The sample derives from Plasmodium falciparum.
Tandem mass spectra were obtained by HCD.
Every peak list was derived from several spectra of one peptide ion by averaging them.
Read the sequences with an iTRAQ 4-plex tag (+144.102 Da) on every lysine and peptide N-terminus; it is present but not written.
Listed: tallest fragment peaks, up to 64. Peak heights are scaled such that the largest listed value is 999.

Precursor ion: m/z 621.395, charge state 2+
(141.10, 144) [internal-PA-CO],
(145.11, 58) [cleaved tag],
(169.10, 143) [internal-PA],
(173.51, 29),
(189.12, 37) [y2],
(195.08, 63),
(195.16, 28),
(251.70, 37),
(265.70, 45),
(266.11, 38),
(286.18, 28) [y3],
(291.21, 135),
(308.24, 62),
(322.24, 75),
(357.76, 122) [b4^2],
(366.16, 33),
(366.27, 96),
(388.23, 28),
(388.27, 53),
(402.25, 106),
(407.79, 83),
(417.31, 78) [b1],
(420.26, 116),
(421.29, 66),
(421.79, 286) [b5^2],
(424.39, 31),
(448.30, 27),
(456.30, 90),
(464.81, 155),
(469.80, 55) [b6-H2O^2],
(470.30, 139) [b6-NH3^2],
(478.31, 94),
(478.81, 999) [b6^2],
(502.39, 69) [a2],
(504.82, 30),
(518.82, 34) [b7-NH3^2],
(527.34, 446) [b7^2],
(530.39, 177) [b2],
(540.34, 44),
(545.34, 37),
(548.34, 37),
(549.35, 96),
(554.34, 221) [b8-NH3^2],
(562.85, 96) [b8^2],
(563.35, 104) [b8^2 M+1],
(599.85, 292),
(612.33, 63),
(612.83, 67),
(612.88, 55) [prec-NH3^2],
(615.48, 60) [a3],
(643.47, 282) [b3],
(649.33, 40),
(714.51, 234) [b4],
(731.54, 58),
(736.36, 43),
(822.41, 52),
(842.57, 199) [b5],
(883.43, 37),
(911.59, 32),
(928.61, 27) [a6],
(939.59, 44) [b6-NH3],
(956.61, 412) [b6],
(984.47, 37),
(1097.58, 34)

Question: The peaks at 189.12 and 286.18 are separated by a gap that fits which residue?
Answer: It works out to 97.06, which fits proline (P) (residue mass 97.05).

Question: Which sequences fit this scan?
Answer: KIIAQNPAV (0.99)

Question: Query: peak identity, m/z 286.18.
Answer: m/z 286.18 corresponds to y3, i.e. the last 3 residues (PAV), charge 1+.